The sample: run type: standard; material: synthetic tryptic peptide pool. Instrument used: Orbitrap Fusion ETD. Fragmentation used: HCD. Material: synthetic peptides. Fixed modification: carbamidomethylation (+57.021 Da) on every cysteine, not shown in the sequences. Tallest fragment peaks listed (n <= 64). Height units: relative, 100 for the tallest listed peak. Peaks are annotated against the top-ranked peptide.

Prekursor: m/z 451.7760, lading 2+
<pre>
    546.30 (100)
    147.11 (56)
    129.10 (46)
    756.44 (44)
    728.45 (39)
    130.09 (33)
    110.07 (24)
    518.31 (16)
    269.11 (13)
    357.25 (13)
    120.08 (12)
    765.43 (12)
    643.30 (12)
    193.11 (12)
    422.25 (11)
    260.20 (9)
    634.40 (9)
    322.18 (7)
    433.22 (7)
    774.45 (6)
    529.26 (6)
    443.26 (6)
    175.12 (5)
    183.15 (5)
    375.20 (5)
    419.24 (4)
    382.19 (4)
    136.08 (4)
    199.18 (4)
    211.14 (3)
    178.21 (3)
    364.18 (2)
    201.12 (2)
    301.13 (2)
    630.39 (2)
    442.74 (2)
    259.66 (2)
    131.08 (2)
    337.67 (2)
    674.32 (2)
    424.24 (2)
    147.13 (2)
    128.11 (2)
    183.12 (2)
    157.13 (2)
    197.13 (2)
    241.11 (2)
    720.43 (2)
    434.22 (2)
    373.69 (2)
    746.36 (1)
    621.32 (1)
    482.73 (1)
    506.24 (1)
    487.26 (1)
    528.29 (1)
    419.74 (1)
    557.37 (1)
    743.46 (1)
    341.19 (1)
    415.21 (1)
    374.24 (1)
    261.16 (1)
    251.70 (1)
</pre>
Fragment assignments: 147.11 = y1 +K, 260.20 = y2 +L, 357.25 = y3 +P, 557.37 = y5 +SL, 720.43 = y6 +Y, 183.12 = b1 +(+26)-R, 433.22 = b3 +YS, 546.30 = b4 +L, 322.18 = b5++ +P, 756.44 = b6 +L, 129.10 = y1-H2O, 130.09 = y1-NH3, 415.21 = b3-H2O, 528.29 = b4-H2O, 518.31 = a4, 728.45 = a6, 443.26 = precursor-NH3++, 183.15 = internal-LP-CO, 201.12 = internal-SL, 211.14 = internal-LP, 136.08 = immonium Y
Possible peptides:
1) (+26)-RYSLPLK - highly likely
Monoisotopic mass: 901.5385 Da
Explained intensity: 68%
Bonds covered: 6 of 6
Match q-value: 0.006
Order not shown by the fragments: none